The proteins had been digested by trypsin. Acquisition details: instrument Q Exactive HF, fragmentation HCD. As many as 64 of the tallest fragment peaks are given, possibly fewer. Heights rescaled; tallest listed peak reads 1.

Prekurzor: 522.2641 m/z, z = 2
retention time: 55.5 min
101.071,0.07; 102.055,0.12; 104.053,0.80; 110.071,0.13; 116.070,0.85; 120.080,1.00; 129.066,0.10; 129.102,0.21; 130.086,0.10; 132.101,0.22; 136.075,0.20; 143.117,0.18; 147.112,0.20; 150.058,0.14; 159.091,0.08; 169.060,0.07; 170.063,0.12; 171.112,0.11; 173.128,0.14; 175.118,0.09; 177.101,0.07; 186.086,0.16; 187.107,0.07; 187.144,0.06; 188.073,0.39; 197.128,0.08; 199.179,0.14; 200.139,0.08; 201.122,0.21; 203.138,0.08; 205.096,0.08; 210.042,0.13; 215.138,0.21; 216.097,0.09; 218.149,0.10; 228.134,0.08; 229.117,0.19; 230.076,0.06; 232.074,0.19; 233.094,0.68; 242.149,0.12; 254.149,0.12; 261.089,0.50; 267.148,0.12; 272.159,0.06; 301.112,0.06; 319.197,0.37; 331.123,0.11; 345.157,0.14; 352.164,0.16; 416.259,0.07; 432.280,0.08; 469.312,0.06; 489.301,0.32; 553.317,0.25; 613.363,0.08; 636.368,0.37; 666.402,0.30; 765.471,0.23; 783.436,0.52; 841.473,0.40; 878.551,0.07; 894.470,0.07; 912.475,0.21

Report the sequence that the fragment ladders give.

Precursor m/z = 522.2641, charge = 2+, neutral mass = 1042.514 Da.

Start at 19.018 (water plus a proton) and follow the y series from the C-terminus:
y1 147.112: +128.094 = K
y2 218.149: +71.037 = A
y3 319.197: +101.048 = T
y4 432.280: +113.083 = L/I
y5 489.301: +57.021 = G
y6 636.368: +147.067 = F
y7 783.436: +147.068 = F
y8 912.475: +129.039 = E
From the last y ion to the whole peptide (MH+): 131.05 = M

The sequence assigned to this spectrum is MEFFGITAK, and its computed mass is 1042.516 Da. These steps cannot tell L from I.

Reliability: 99%
Interpreted peaks: Imm-F 120.080, Imm-M 104.053, a2 233.094, y7 783.436, b2 261.089, y3 319.197, y6 636.368, y5 489.301, y2-NH3 201.122, int. IT 215.138, y8 912.475, y1-H2O 129.102, y1 147.112, int. GI-CO 143.117, int. FFG 352.164, Imm-E 102.055, int. GIT-H2O 254.149, int. GI 171.112, y1-NH3 130.086, y2 218.149, int. FG 205.096, y4 432.280, y2-H2O 200.139, int. IT-H2O 197.128, int. FG-CO 177.101, y8-H2O 894.470, int. GIT 272.159, int. IT-CO 187.144